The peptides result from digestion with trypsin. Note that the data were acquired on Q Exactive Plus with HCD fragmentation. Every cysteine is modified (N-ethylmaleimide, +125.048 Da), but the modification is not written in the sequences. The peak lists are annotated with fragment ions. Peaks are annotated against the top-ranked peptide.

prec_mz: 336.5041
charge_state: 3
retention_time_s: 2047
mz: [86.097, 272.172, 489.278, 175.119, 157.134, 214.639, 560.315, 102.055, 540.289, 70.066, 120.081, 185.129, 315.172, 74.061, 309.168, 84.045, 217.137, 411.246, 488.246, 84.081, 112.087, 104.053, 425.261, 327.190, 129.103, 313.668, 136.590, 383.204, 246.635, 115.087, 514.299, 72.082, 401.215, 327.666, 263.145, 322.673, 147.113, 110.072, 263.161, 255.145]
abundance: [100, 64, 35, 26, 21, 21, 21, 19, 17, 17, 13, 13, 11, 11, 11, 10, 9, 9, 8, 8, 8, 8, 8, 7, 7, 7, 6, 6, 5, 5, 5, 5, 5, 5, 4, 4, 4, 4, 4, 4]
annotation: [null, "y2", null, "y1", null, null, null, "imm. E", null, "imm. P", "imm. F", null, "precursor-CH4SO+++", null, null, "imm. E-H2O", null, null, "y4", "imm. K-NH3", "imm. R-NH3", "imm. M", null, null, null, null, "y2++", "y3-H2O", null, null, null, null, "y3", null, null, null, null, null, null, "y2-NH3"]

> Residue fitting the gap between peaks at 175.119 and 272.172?
The separation is 97.053, consistent with proline (P) at residue mass 97.053.

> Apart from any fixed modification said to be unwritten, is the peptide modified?
Yes. Modification list: oxidation on M1.

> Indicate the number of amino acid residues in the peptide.
It has 8 residues.

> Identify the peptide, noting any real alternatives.
M(ox)KPFSEPR (confidence 0.99)

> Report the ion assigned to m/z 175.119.
m/z: 175.119 | Ion: y1 | Description: the last residue (R), charge 1+

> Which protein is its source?
Spectrin alpha chain (alpha-Spec, P13395), residues 2387 to 2394.

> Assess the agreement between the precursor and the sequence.
Calculation gives m/z 336.5041, hence an error of -0.1 ppm.

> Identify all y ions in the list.
y1, y2, y3 and y4.